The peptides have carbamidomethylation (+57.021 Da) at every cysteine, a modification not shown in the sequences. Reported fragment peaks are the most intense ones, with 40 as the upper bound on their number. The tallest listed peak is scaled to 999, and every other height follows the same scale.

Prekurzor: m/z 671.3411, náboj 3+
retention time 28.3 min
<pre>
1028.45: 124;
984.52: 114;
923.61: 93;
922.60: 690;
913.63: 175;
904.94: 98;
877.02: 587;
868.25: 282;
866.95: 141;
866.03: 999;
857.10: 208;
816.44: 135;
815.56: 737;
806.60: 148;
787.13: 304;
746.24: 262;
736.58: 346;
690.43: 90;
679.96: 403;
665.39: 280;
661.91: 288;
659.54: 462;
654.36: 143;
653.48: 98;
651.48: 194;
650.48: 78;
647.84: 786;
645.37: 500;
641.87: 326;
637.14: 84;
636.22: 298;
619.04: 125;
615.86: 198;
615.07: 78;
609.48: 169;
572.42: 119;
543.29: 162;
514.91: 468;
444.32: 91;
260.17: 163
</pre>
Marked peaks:
  260.17 y2 +LK
  543.29 y5 +GPE
  690.43 y6 +F
  1028.45 y10
  514.91 y10++
  572.42 y11++ +N[Deamidated]
  615.86 y12++ +S
  651.48 y13++ +A
  679.96 y14++ +G
  736.58 y15++ +I
  787.13 y16++ +T
  815.56 y17++ +G
  866.03 y18++ +T
  922.60 y19++ +L
  647.84 y20+++ +P
  654.36 b7
  984.52 b11
  661.91 b15++
  877.02 b19++
  806.60 y17-H2O++
  857.10 y18-H2O++
  913.63 y19-H2O++
  636.22 b7-H2O
  665.39 precursor-H2O+++
  637.14 b7-H2O isotope
Possible peptides: {"APLTGTIGASN[Deamidated]SGGHFGPELK": "firm, 98%"}
Modifications: deamidation on N11; Theoretical neutral mass: 2011.0011 Da; Backbone bonds with an ion: 14 of 20; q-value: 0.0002; Order taken from the database: S12-H15, G17-E19, L20-K21

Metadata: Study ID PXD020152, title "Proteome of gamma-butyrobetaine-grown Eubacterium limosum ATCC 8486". Organism: Eubacterium limosum. Sample conditions: strain: ATCC 8486; genome: CP019962.1; material: cells; treatment: gamma-butyrobetaine as growth substrate; dose: 50 mM; medium: defined anaerobic low salt medium. The digest was prepared with trypsin. Spectrometer: Orbitrap Fusion. The fragment scans are low resolution (about ±0.5 m/z).